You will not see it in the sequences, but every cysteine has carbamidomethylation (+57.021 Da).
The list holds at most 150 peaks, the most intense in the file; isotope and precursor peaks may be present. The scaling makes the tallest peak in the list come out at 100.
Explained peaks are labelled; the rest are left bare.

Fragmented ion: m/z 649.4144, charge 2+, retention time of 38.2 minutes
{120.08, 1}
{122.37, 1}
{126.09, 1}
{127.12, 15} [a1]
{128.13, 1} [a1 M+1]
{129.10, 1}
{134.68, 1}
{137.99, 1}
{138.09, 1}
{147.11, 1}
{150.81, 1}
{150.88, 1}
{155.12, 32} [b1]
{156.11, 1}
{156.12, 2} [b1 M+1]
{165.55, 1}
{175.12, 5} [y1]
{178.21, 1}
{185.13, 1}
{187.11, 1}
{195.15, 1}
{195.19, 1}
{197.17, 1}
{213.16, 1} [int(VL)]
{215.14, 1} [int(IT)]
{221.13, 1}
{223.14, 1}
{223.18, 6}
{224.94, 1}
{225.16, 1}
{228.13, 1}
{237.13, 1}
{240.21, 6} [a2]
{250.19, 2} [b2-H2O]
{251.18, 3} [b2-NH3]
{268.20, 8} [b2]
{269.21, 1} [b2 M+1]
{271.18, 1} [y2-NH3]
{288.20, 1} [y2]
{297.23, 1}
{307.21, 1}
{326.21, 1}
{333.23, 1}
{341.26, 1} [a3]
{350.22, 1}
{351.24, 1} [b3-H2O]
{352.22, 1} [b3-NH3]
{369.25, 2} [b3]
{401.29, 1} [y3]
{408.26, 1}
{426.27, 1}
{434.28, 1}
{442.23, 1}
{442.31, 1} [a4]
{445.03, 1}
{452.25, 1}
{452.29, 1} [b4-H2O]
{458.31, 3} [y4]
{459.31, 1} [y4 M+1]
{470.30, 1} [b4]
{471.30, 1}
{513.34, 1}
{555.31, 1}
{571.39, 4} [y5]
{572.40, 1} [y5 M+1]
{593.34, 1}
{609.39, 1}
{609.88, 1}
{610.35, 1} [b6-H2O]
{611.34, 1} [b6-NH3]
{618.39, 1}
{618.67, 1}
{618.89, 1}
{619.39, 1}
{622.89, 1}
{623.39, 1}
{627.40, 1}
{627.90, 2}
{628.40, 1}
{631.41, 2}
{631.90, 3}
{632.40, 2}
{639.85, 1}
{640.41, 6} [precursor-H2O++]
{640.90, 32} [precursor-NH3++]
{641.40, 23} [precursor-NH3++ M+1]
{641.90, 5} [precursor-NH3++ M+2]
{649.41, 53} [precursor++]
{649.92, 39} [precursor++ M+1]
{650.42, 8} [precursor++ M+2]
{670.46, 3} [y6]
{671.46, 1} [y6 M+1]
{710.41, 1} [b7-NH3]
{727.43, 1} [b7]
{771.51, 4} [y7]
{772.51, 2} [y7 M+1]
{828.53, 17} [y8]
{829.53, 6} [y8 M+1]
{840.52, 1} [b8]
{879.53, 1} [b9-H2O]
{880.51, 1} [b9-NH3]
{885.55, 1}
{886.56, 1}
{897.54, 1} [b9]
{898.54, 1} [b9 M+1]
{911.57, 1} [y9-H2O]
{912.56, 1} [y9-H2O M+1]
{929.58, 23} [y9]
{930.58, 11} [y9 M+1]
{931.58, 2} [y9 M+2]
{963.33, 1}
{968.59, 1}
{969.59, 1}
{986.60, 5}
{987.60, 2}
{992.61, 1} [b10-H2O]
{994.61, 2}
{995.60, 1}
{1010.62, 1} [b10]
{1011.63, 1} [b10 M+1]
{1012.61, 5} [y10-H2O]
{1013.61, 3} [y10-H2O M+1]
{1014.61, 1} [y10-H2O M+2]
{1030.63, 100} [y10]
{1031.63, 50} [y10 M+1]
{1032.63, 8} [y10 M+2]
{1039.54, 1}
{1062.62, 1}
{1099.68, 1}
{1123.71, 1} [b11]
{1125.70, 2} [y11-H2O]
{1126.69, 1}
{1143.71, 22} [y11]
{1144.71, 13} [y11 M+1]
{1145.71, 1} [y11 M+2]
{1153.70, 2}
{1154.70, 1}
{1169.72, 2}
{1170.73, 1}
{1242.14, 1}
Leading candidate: [+26.0157]-KITTGTVLGIIR
Confidence: 90%
PTMs: an acetaldehyde adduct on the N-terminus
Precursor error: +1.0 ppm
Intensity explained: 89%
Source protein: Secretion system C-terminal sorting domain-containing protein (Fjoh_2150, A5FHZ4)
Location: 35-46
Protein's organism: Flavobacterium johnsoniae
Order not shown by the fragments: none

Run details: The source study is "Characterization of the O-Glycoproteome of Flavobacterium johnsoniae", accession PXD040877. The sample was obtained from Flavobacterium johnsoniae UW101. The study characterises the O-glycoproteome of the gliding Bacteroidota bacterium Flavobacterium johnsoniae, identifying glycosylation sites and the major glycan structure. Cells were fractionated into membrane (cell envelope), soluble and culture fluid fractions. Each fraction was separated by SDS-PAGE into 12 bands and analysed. Sample details: strain: UW101; extract: SDS-PAGE gel bands, trypsin digest. Digestion of the proteins employed trypsin. Instrument: Orbitrap Fusion Lumos.